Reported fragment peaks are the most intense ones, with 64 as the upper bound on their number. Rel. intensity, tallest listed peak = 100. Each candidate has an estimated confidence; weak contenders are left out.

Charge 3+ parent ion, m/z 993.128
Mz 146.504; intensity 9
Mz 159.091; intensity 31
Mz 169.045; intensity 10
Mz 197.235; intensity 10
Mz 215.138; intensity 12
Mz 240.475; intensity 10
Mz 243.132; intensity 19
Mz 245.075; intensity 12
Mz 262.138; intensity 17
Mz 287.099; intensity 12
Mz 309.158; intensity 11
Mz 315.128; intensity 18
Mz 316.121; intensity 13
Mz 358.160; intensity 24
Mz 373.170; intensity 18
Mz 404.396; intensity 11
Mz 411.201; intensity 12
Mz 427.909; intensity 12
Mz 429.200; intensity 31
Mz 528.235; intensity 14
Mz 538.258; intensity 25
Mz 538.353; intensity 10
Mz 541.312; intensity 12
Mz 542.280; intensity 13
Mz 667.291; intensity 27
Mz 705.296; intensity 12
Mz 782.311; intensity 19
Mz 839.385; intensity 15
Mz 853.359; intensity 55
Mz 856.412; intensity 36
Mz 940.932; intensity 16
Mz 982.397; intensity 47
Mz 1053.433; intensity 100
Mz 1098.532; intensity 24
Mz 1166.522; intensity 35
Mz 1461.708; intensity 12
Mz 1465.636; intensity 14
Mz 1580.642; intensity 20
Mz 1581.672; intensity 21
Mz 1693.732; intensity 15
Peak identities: y2 = 262.138 | y4 = 538.258 | y5 = 667.291 | y6 = 782.311 | y7 = 853.359 | y8 = 982.397 | y9 = 1053.433 | y10 = 1166.522 | y13 = 1465.636 | y14 = 1580.642 | y15 = 1693.732 | b2 = 243.132 | b3 = 358.160 | b4 = 429.200 | b5 = 542.280 | b8 = 856.412 | b10 = 1098.532 | y3-H2O = 373.170 | b8-NH3 = 839.385 | a2 = 215.138 | int. ED = 245.075 | int. DGN = 287.099 | int. DQA = 315.128 | imm(W) = 159.091
Peptide call: IEDAIDQAIEWLDGNQLAEADEFEDK, probability 0.99
Mods: none | Molecular formula: C129H193N31O50 | Backbone bonds with an ion: 17 of 25 | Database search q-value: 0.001 | Neutral mass: 2976.362 Da | Order not shown by the fragments: I1-E2, D6-A8, I9-E10, G14-Q16, F23-E24, D25-K26

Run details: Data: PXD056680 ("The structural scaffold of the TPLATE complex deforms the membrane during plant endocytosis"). The sample is from Arabidopsis thaliana. Cleavage enzyme: trypsin.